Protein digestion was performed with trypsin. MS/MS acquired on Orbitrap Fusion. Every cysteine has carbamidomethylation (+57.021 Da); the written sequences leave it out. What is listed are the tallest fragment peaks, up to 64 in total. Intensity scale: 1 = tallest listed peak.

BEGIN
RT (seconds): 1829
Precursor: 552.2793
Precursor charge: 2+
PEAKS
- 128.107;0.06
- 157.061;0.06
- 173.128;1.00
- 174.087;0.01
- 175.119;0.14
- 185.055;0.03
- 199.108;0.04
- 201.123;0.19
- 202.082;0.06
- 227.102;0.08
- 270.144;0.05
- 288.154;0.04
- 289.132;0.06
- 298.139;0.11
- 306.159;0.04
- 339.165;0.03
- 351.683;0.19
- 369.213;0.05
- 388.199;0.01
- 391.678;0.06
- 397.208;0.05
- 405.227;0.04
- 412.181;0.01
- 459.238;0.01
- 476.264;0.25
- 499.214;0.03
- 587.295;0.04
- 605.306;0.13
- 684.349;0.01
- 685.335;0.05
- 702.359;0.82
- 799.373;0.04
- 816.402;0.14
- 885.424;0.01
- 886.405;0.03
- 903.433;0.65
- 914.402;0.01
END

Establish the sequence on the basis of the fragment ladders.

From precursor m/z 552.2793 and charge 2+, the neutral mass comes to 1102.544 Da.

y series | from C-terminus | start H2O + H+ (19.018):
y1 175.119: +156.101 = R
y2 306.159: +131.040 = M
y3 405.227: +99.068 = V
y4 476.264: +71.037 = A
y5 605.306: +129.042 = E
y6 702.359: +97.053 = P
y7 816.402: +114.043 = N
y8 903.433: +87.031 = S
MH+ - last y ion: 200.12 = a gap that fits L/I + S, or T + V (order open)

b ladder, read from the N-terminal end, beginning with a proton (1.007):
b2 201.123: +200.116 = a gap that fits L/I + S, or T + V (order open)
b3 288.154: +87.031 = S

Putting the steps together: [200.116]SNPEAVMR. This is not a full sequence.

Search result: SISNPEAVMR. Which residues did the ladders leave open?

200.116: SI, 200.116 by calculation
Its calculated mass is 1102.544 Da, and the precursor gives 1102.544.

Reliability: 99%
Fragment matches: [(173.128, "a2"), (174.087, "internal SN-CO"), (175.119, "y1"), (199.108, "internal PE-CO"), (201.123, "b2"), (202.082, "internal SN"), (227.102, "internal PE"), (270.144, "b3-H2O"), (288.154, "b3"), (289.132, "y2-NH3"), (298.139, "internal PEA"), (306.159, "y2"), (351.683, "y6²⁺"), (388.199, "y3-NH3"), (397.208, "internal PEAV"), (405.227, "y3"), (412.181, "internal NPEA"), (459.238, "y4-NH3"), (476.264, "y4"), (587.295, "y5-H2O"), (605.306, "y5"), (684.349, "y6-H2O"), (685.335, "y6-NH3"), (702.359, "y6"), (799.373, "y7-NH3"), (816.402, "y7"), (885.424, "y8-H2O"), (886.405, "y8-NH3"), (903.433, "y8")]